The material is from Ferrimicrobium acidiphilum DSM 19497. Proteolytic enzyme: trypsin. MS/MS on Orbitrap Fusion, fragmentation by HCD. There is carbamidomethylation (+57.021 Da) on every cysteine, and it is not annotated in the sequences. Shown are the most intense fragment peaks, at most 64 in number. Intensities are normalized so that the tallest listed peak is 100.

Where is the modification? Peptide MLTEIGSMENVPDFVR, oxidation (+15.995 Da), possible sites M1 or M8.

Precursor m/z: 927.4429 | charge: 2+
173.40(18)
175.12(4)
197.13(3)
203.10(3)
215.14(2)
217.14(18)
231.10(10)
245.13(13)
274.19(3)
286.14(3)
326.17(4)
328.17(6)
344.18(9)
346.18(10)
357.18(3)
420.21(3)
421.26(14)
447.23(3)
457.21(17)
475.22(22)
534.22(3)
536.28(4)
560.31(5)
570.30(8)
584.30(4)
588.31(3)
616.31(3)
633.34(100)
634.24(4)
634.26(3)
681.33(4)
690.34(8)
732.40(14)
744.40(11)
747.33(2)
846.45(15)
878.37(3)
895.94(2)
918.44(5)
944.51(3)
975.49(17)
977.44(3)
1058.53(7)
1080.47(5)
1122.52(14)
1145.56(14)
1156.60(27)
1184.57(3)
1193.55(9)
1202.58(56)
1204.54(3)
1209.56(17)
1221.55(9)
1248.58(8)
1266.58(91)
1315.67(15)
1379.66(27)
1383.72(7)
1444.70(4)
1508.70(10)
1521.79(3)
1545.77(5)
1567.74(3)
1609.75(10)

site: M8 | peptide: MLTEIGSM[Oxidation]ENVPDFVR. b4 at 475.22, y11 at 1266.58 and y12 at 1379.66: consistent with M8, not with M1.

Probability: 99%
Marked peaks:
m/z 175.12: y1
m/z 274.19: y2
m/z 421.26: y3
m/z 536.28: y4
m/z 633.34: y5
m/z 732.40: y6
m/z 846.45: y7
m/z 975.49: y8
m/z 1122.52: y9
m/z 1209.56: y10
m/z 1266.58: y11
m/z 1379.66: y12
m/z 690.34: y12++
m/z 1508.70: y13
m/z 1609.75: y14
m/z 245.13: b2
m/z 346.18: b3
m/z 475.22: b4
m/z 588.31: b5
m/z 1221.55: b11
m/z 616.31: y5-NH3
m/z 1058.53: y9-CH4SO
m/z 1145.56: y10-CH4SO
m/z 1202.58: y11-CH4SO
m/z 1248.58: y11-H2O
m/z 1315.67: y12-CH4SO
m/z 681.33: y12-H2O++
m/z 1444.70: y13-CH4SO
m/z 328.17: b3-H2O
m/z 457.21: b4-H2O
m/z 570.30: b5-H2O
m/z 217.14: a2
m/z 447.23: a4
m/z 560.31: a5
m/z 1193.55: a11
m/z 918.44: precursor-H2O++
m/z 197.13: int(VP)
m/z 203.10: int(TE-CO)
m/z 215.14: int(LT)
m/z 231.10: int(TE)
m/z 326.17: int(LTE-H2O)
m/z 344.18: int(LTE)